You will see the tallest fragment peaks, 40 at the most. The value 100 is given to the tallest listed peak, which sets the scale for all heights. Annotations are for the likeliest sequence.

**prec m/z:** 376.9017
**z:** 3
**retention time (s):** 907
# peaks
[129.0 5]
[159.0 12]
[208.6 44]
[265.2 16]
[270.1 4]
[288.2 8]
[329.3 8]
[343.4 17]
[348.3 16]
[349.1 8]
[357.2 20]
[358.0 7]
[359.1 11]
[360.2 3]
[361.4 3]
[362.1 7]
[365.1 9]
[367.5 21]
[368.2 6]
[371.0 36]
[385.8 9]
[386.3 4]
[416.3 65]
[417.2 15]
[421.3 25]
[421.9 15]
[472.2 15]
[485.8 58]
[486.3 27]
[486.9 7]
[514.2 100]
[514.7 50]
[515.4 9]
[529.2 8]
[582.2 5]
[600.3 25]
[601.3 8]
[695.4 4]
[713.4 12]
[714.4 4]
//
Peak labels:
288.2 → y2 +LR
416.3 → y3 +K
208.6 → y3 2+
529.2 → y4 +L
265.2 → y4 2+
386.3 → y6 2+ +EL
421.9 → y7 2+ +A
357.2 → b3 +REA
270.1 → y2-H2O
695.4 → b6-NH3
129.0 → a1
329.3 → a3
486.3 → b4 or y8 2+
371.0 → precursor-H2O 3+
417.2 → y3 isotope
Call: REAELLKLR picked at isotope +1
Confidence in the match: strong
Intensity explained: 38%
Precursor neutral mass: 1127.683 Da (M+1 peak)
Order taken from the database: R1-E2, E4-L5, L8-R9

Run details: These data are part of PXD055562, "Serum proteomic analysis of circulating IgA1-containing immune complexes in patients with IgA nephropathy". Origin (species): Homo sapiens. The sample: material: blood serum; extract: polymeric IgA1 fraction. The digest was prepared with trypsin. The measurements were made on LTQ Orbitrap Velos. The fragment scans are low resolution (about ±0.5 m/z).